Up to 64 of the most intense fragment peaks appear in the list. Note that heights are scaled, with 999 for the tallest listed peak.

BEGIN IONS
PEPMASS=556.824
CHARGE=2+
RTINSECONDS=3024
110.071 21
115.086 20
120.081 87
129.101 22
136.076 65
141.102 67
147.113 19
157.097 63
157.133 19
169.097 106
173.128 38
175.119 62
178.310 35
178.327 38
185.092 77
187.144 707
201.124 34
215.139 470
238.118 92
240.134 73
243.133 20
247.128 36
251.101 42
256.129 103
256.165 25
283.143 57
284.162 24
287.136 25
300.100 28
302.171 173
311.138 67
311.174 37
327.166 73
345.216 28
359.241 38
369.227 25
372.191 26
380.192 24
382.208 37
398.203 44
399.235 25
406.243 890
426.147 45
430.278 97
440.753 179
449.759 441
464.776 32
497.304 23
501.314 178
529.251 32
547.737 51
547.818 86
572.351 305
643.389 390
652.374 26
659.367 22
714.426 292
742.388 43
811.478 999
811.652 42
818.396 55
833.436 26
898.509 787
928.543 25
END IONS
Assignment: TLSPAAAAALAR (confidence 99%)
Modified residues: none | Chemical formula: C48H85N15O15 | Intensity explained: 85% | Backbone bonds with an ion: 9 of 11 | Observed mass: 1111.633 Da | Residues whose order the peaks leave open: T1-L2, L10-A11
Identified fragments:
* 811.48 = y9
* 406.24 = y9 2+
* 898.51 = y10
* 187.14 = a2
* 215.14 = b2
* 449.76 = y10 2+
* 643.39 = y7
* 572.35 = y6
* 714.43 = y8
* 440.75 = y10-H2O 2+
* 501.31 = y5
* 302.17 = b3
* 169.10 = PA internal
* 256.13 = SPA internal
* 430.28 = y4
* 238.12 = SPA-H2O internal
* 547.82 = prec-H2O 2+
* 185.09 = SP internal
* 327.17 = SPAA internal
* 240.13 = PAA internal
* 141.10 = PA-CO internal
* 157.10 = SP-CO internal
* 175.12 = y1
* 359.24 = y3
* 173.13 = LS-CO internal
* 311.17 = PAAA internal
* 382.21 = PAAAA internal
* 201.12 = LS internal
* 256.17 = AAL internal
* 284.16 = b3-H2O

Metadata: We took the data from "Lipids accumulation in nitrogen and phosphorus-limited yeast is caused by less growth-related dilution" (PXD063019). Species listed for the study: Yarrowia lipolytica and Rhodotorula toruloides. The sample: strain: IFO0880; material: cells; method: label-free data-dependent acquisition, Orbitrap Fusion Lumos. Proteolysis was carried out with trypsin. These are HCD spectra.